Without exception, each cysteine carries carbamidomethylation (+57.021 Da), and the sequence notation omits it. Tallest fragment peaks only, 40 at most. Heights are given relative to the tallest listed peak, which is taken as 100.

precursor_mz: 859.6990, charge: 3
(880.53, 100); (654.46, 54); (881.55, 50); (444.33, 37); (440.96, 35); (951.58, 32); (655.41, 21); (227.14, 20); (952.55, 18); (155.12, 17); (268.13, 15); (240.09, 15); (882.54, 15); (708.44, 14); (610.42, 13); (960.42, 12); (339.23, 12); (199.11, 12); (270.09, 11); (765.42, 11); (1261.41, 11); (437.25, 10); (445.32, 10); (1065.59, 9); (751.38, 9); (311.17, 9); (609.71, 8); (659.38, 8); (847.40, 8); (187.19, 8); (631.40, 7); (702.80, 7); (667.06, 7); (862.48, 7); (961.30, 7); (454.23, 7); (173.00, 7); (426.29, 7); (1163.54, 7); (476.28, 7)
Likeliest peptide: no reliable match
Neutral mass: 2576.075 Da

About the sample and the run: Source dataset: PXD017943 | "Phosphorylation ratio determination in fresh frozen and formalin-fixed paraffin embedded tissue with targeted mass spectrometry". Taxonomy: Homo sapiens. Recorded for this sample: material: fresh frozen brain tissue; clinical group: normal brain. Acquisition instrument: Orbitrap Fusion Lumos. The fragment scans are low resolution (about ±0.5 m/z).